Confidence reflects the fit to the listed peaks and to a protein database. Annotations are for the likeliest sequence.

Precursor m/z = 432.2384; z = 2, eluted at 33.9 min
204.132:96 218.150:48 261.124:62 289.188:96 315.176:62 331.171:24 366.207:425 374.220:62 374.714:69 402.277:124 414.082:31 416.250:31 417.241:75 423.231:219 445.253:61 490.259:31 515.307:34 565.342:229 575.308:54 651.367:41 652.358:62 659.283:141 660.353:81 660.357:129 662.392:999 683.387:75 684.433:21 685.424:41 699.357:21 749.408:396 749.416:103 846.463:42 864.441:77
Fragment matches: 218.15 -> y2, 289.19 -> y3, 402.28 -> y4, 565.34 -> y5, 662.39 -> y6, 749.42 -> y7, 366.21 -> y7-H2O(2+), 699.36 -> b8-H2O, 423.23 -> p-H2O(2+), 261.12 -> internal PY
Ranked matches:
1. GGSPYLAAK - 0.99
Mods: none; Monoisotopic mass: 862.4549 Da; Intensity explained: 57%; Bond coverage: 6 of 8; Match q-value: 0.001; Source protein: Mitochondrial import inner membrane translocase subunit TIM14 (dnajc19.L, A3KNF5); Location: 93-101

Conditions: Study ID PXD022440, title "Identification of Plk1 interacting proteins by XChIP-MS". The sample was obtained from Xenopus laevis. Sample conditions: material: chromatin immunoprecipitate from sperm nuclei replicated in egg extract; extract: formaldehyde cross-linked chromatin immunoprecipitation, in-gel tryptic digest. Cleaved with trypsin. Measured on TripleTOF 4600.